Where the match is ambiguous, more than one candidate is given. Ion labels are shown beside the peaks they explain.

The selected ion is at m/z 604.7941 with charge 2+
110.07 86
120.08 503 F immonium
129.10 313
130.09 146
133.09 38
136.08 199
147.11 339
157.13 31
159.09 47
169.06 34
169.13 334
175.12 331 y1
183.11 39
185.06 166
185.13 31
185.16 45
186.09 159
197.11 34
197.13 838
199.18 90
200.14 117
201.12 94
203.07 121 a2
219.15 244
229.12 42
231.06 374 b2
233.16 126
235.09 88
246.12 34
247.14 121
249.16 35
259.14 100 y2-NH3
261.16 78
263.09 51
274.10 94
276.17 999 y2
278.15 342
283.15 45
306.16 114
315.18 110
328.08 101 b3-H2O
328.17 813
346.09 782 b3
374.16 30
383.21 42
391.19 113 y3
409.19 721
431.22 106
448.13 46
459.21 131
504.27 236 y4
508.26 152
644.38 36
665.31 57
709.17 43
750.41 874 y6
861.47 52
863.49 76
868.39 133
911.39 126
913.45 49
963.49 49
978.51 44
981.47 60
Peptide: DDDLFVLDTR - firm
Elemental formula: C52H81N13O20; Precursor error: +1.3 ppm; Matched intensity: 38%; Bond coverage: 7 of 9; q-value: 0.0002; Neutral mass: 1207.574 Da; Residues the ladder does not order: F5-V6

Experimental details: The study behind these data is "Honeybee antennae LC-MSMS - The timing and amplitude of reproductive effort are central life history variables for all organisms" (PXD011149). The sample originates from Apis mellifera. Peptides were produced with trypsin as the protease. Tandem mass spectra were obtained on Q Exactive.